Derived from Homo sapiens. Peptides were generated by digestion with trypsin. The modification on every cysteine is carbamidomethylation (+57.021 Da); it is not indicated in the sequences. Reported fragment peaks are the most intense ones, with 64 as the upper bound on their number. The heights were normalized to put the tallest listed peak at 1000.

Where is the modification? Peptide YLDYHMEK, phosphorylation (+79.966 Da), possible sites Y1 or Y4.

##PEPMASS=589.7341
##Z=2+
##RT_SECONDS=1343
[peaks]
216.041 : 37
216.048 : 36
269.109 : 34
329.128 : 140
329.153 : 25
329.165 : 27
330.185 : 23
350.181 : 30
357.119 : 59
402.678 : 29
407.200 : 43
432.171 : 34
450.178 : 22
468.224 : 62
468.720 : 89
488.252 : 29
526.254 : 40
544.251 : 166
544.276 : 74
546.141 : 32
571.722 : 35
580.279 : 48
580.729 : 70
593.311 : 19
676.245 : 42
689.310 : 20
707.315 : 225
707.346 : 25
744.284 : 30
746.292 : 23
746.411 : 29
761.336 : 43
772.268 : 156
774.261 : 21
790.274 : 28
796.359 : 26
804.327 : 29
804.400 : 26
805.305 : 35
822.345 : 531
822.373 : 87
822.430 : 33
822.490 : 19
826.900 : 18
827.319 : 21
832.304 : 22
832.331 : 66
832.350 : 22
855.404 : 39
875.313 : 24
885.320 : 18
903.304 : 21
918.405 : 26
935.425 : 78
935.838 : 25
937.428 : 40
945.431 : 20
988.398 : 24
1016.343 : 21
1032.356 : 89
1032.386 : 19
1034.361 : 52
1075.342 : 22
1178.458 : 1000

The answer is Y1, corresponding to Y[+79.9663]LDYHMEK. For y5 at 707.315, y6 at 822.345 and y7 at 935.425, Y1 gives a match and placement on Y4 gives none.

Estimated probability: 99%
Peaks accounted for: 216.041 = a1; 329.128 = a2; 357.119 = b2; 402.678 = y6-H2O++; 407.200 = y3; 432.171 = internal-YHM; 468.224 = y7++; 526.254 = y4-H2O; 544.251 = y4; 580.729 = parent-H2O++; 689.310 = y5-H2O; 707.315 = y5; 772.268 = b5; 804.327 = y6-H2O; 805.305 = y6-NH3; 822.345 = y6; 875.313 = a6; 903.304 = b6; 918.405 = y7-NH3; 935.425 = y7; 1032.356 = b7; 1178.458 = parent